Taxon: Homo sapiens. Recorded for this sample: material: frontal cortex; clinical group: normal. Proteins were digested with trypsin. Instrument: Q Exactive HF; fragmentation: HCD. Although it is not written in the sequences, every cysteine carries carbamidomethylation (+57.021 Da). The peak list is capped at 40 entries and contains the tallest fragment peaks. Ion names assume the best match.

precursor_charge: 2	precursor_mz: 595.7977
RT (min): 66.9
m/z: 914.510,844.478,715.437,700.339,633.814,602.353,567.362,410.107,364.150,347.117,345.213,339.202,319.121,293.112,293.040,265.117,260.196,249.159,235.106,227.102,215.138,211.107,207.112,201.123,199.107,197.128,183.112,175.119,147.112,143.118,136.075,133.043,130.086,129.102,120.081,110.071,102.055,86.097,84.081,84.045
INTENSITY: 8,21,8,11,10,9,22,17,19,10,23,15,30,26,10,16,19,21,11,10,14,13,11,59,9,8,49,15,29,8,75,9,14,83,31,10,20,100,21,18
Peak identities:
84.045 → imm E-18
84.081 → imm K-17
86.097 → imm L/I
102.055 → imm E
129.102 → y1-18
130.086 → y1-17
133.043 → a1
147.112 → y1
260.196 → y2
319.121 → a2
347.117 → b2
602.353 → y5
715.437 → y6
844.478 → y7
First choice: CWEIIDNIK
ID confidence: near certain, 99%
Also possible: none
Formula: C53H83N13O16S
Theoretical neutral mass: 1189.5801 Da
Precursor mass error: +0.6 ppm
Intensity explained: 43%
Bonds covered: 5 of 8
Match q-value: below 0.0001
Source protein: FSD1-like protein (FSD1L, Q9BXM9)
Species: Homo sapiens
Stretches of unproven order: C1-W2, I5-N7